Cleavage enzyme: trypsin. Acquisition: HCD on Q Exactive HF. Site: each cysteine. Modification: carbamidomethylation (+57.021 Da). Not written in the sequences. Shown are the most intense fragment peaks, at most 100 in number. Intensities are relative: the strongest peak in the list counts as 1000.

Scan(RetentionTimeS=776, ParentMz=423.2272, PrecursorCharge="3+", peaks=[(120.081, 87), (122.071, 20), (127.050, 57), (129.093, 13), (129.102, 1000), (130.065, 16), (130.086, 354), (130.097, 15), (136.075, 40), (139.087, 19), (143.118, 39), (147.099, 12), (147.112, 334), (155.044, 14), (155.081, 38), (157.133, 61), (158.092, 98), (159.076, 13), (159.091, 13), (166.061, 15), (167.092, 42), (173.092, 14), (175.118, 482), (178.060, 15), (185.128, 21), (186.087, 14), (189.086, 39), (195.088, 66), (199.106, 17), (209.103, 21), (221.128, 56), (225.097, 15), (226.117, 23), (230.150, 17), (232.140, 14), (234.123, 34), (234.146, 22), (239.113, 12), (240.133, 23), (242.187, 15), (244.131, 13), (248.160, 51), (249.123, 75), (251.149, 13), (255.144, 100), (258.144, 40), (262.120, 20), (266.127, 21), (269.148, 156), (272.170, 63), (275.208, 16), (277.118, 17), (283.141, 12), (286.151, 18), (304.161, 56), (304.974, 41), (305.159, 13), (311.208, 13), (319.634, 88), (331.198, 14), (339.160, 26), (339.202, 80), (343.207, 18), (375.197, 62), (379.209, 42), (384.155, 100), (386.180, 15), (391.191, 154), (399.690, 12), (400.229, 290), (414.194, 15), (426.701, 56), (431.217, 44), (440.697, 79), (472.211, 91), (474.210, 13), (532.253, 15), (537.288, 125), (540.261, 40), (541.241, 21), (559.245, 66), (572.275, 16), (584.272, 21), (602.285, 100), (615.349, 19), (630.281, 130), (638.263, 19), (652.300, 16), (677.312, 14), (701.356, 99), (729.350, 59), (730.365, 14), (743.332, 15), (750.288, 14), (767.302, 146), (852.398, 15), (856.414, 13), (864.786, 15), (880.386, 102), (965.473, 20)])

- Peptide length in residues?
  Its length is 10 residues.

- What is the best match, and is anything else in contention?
  1) HNRDDEIIKK 99%

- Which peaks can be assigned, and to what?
  147.112 -> y1, 275.208 -> y2, 262.120 -> b4(2+), 638.263 -> b5, 319.634 -> b5(2+), 767.302 -> b6, 384.155 -> b6(2+), 880.386 -> b7, 440.697 -> b7(2+), 129.102 -> y1-H2O, 130.086 -> y1-NH3, 852.398 -> a7

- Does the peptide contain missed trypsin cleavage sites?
  The peptide has 2, after R3 and K9.

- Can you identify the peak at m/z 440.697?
  The peak at m/z 440.697 is assigned to b7(2+), which represents the first 7 residues (HNRDDEI), charge 2+.